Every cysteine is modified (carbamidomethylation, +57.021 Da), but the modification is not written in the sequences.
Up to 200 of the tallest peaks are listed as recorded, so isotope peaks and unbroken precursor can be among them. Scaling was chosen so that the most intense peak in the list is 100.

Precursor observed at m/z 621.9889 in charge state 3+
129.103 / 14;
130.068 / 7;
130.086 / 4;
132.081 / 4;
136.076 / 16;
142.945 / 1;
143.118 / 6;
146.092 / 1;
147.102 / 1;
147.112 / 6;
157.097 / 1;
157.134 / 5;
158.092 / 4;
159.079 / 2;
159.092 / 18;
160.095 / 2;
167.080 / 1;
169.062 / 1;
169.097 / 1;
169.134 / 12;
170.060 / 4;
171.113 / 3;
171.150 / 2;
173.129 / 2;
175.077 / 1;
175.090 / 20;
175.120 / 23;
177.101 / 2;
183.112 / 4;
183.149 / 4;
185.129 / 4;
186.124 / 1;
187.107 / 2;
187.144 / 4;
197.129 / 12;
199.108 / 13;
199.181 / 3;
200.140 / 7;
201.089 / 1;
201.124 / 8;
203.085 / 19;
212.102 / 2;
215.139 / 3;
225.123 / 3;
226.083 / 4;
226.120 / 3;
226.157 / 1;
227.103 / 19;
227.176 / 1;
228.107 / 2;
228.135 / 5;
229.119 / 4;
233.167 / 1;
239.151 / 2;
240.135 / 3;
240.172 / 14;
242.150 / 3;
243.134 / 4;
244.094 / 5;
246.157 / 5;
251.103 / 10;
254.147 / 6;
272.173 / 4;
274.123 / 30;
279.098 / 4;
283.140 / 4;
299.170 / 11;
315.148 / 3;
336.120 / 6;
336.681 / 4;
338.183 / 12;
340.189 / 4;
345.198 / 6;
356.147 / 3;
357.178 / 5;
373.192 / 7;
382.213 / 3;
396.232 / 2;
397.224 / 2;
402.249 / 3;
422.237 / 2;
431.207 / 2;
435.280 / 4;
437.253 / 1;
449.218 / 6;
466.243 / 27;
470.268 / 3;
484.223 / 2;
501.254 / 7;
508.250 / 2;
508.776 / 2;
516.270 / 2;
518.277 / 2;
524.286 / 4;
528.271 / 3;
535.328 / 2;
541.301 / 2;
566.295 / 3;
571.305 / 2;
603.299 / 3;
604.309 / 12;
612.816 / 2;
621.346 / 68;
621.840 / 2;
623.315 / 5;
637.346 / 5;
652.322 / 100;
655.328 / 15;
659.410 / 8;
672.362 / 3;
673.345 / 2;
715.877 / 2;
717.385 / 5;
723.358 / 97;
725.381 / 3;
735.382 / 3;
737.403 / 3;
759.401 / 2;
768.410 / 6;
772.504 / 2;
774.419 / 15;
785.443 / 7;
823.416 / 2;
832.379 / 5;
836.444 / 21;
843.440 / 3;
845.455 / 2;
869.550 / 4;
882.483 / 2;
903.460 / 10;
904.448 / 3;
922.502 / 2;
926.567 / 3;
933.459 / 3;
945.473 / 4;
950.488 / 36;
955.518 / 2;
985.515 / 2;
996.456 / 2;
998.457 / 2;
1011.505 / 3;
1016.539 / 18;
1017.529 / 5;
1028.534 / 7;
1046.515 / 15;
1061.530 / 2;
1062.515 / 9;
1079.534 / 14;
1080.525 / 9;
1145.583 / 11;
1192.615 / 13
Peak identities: -
Ranking: unknown

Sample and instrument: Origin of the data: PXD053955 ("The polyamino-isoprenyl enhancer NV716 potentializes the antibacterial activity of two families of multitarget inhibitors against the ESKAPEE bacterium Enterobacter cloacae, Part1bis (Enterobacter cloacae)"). The sample material stems from Enterobacter cloacae. The digest was prepared with trypsin. Measured on Q Exactive Plus. Processing: isotope clusters collapsed and converted to charge 1; other peaks left as measured.